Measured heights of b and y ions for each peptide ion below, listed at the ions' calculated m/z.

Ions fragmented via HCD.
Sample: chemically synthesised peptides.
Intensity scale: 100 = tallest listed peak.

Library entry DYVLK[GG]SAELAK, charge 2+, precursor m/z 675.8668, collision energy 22
147.113=18 "y(1)"
218.150=15 "y(2)"
279.098=59 "b(2)"
331.234=14 "y(3)"
378.166=74 "b(3)"
430.745=4 "y(7)^2"
460.277=13 "y(4)"
487.287=49 "y(8)^2"
491.250=23 "b(4)"
531.314=13 "y(5)"
536.822=98 "y(9)^2"
618.346=100 "y(6)"
733.388=30 "b(5)"
820.420=6 "b(6)"
860.484=77 "y(7)"
891.457=5 "b(7)"
973.568=78 "y(8)"
1020.500=8 "b(8)"
1072.636=24 "y(9)"
1133.584=10 "b(9)"
1204.621=15 "b(10)"

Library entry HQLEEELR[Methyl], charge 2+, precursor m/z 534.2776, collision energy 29
189.135=9 "y(1)"
266.125=44 "b(2)"
302.219=24 "y(2)"
379.209=6 "b(3)"
431.261=6 "y(3)"
465.748=4 "y(7)^2"
508.251=4 "b(4)"
560.304=11 "y(4)"
637.294=3 "b(5)"
689.346=24 "y(5)"
766.337=10 "b(6)"
802.430=100 "y(6)"
879.421=3 "b(7)"
930.489=55 "y(7)"

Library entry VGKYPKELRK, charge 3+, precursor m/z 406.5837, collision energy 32
147.113=13 "y(1)"
157.097=3 "b(2)"
303.214=5 "y(2)"
337.221=4 "y(5)^2"
385.748=25 "y(6)^2"
416.298=15 "y(3)"
448.255=5 "b(4)"
458.269=3 "b(8)^2"
467.279=24 "y(7)^2"
545.341=24 "y(4)"
559.838=52 "y(9)^2"
673.436=12 "y(5)"
770.488=100 "y(6)"
933.552=21 "y(7)"

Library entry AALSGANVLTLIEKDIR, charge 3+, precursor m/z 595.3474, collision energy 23
143.081=11 "b(2)"
256.166=11 "b(3)"
288.203=12 "y(2)"
343.198=7 "b(4)"
550.837=2 "y(9)^2"
657.393=5 "y(11)^2"
692.912=6 "y(12)^2"
721.422=45 "y(13)^2"
748.920=1 "b(15)^2"
764.938=100 "y(14)^2"
821.480=42 "y(15)^2"
856.999=3 "y(16)^2"
987.583=1 "y(8)"
1100.667=1 "y(9)"

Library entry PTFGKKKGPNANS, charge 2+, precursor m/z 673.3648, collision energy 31
199.108=43 "b(2)"
528.303=29 "b(10)^2"
531.293=14 "b(5)"
559.247=29 "y(6)"
563.822=57 "b(11)^2"
574.315=86 "y(11)^2"
620.844=100 "b(12)^2"
624.838=71 "y(12)^2"
659.388=14 "b(6)"
687.342=29 "y(7)"
787.482=14 "b(7)"
815.437=43 "y(8)"
1000.553=43 "y(10)"
1147.622=29 "y(11)"

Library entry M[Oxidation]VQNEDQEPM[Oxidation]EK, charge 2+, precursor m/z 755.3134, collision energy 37
147.113=6 "y(1)"
247.111=21 "b(2)"
276.155=9 "y(2)"
375.170=20 "b(3)"
423.191=9 "y(3)"
489.213=3 "b(4)"
520.244=100 "y(4)"
618.255=4 "b(5)"
632.262=2 "y(10)^2"
649.286=8 "y(5)"
733.282=1 "b(6)"
777.345=7 "y(6)"
892.372=10 "y(7)"
1021.414=6 "y(8)"
1135.457=7 "y(9)"
1263.516=3 "y(10)"

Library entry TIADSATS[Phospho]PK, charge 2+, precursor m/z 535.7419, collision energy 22
215.139=36 "b(2)"
286.176=5 "b(3)"
401.203=2 "b(4)"
411.164=1 "y(3)"
428.676=1 "y(8)^2"
485.218=2 "y(9)^2"
512.212=1 "y(4)"
583.249=2 "y(5)"
670.281=4 "y(6)"
785.308=11 "y(7)"
856.345=100 "y(8)"

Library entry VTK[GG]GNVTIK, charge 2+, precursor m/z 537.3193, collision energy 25
147.113=14 "y(1)"
201.123=22 "b(2)"
260.197=6 "y(2)"
361.245=10 "y(3)"
437.261=60 "y(7)^2"
443.261=16 "b(3)"
460.313=2 "y(4)"
487.785=100 "y(8)^2"
500.283=1 "b(4)"
574.356=4 "y(5)"
614.326=4 "b(5)"
631.377=65 "y(6)"
713.394=7 "b(6)"
814.442=5 "b(7)"
873.515=57 "y(7)"
927.526=12 "b(8)"
974.563=11 "y(8)"

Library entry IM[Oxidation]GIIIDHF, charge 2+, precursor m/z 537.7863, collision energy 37
166.086=20 "y(1)"
261.127=28 "b(2)"
303.145=100 "y(2)"
318.148=56 "b(3)"
418.172=63 "y(3)"
431.232=15 "b(4)"
531.256=39 "y(4)"
544.316=4 "b(5)"
644.340=49 "y(5)"
757.424=8 "y(6)"
814.446=47 "y(7)"
961.481=12 "y(8)"

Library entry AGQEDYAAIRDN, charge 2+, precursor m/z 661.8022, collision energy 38
129.066=41 "b(2)"
133.061=3 "y(1)"
248.088=1 "y(2)"
257.124=36 "b(3)"
386.167=10 "b(4)"
404.189=49 "y(3)"
501.194=5 "b(5)"
517.273=35 "y(4)"
588.310=78 "y(5)"
659.347=100 "y(6)"
735.294=1 "b(7)"
822.410=85 "y(7)"
919.416=2 "b(9)"
937.437=64 "y(8)"
1066.480=47 "y(9)"
1194.539=1 "y(10)"
1251.560=2 "y(11)"

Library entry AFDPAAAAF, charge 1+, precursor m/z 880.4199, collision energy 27
219.113=2 "b(2)"
237.123=4 "y(2)"
334.140=14 "b(3)"
379.198=3 "y(4)"
431.193=11 "b(4)"
502.230=25 "b(5)"
547.287=45 "y(6)"
573.267=68 "b(6)"
644.304=100 "b(7)"
662.314=4 "y(7)"
715.341=66 "b(8)"

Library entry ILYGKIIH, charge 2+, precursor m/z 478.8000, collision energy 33
156.077=65 "y(1)"
227.175=45 "b(2)"
255.674=1 "y(4)^2"
269.161=46 "y(2)"
284.184=2 "y(5)^2"
365.716=41 "y(6)^2"
382.245=20 "y(3)"
390.239=2 "b(3)"
422.258=26 "y(7)^2"
447.260=1 "b(4)"
510.340=9 "y(4)"
567.361=57 "y(5)"
575.355=73 "b(5)"
688.439=21 "b(6)"
730.425=100 "y(6)"
801.523=3 "b(7)"
843.509=25 "y(7)"